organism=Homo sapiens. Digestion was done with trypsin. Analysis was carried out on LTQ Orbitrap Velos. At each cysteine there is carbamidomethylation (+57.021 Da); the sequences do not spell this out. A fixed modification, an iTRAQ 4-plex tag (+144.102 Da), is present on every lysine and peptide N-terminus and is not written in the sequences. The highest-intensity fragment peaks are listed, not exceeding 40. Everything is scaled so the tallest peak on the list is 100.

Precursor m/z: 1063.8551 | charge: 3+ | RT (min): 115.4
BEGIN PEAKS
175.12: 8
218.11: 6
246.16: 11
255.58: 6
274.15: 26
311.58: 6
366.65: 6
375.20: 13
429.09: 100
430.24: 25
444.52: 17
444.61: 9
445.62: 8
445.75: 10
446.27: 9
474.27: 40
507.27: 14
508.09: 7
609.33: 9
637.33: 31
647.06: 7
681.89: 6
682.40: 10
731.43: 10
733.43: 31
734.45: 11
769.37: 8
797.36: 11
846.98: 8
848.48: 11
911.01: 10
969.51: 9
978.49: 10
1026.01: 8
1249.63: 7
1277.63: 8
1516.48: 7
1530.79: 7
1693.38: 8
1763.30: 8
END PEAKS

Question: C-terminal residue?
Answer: R = arginine.

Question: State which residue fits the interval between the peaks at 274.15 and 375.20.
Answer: The difference is 101.05, which corresponds to threonine (T), residue mass 101.05.

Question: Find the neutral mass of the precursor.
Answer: The expression (m/z − 1.00728) × 3 evaluates to 3188.543 Da.

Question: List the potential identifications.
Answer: ETVYCLNDDDETEVLKEDIIQGFR, probability 99%

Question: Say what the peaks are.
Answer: 474.27 [b3] | 733.43 [y6] | 637.33 [b4] | 274.15 [b1] | 507.27 [y4] | 375.20 [b2] | 246.16 [a1] | 797.36 [b5] | 848.48 [y7] | 911.01 [y14^2] | 731.43 [y11^2] | 446.27 [a3] | 769.37 [a5] | 175.12 [y1] | 1026.01 [y16^2] | 681.89 [y10^2]